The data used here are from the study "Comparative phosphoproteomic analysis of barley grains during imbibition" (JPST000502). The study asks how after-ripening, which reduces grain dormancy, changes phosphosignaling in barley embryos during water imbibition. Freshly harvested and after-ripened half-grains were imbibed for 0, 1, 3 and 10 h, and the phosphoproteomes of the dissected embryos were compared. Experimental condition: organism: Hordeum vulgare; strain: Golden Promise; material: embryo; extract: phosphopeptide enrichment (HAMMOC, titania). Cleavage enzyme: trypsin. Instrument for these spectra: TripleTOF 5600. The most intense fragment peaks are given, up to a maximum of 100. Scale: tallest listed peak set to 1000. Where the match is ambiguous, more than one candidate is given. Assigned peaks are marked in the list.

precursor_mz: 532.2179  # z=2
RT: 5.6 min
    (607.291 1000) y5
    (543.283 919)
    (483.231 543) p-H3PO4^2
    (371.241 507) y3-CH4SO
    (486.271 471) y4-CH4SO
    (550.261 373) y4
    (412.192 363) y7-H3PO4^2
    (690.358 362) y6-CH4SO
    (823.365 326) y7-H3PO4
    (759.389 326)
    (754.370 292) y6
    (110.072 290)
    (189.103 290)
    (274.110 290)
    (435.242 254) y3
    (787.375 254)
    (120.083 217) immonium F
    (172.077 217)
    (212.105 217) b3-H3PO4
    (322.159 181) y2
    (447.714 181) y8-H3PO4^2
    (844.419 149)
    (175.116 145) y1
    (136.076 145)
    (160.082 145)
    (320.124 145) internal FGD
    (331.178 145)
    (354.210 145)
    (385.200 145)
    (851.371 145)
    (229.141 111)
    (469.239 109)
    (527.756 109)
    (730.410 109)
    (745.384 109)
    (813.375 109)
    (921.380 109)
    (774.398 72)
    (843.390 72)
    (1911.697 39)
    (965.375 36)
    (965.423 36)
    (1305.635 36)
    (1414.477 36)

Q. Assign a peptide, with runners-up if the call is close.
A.
* AAS[Phospho]FGDLM[Oxidation]R (firm, 99%)

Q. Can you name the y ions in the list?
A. y1, y2, y3, y4, y5 and y6.

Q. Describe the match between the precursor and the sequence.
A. theoretical_mz=532.2176; error=+0.7 ppm.

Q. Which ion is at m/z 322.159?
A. m/z 322.159 is due to y2, that is, the last 2 residues (MR), charge 1+.

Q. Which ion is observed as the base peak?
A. Peak at m/z 607.291, assigned y5: the last 5 residues (GDLMR), charge 1+.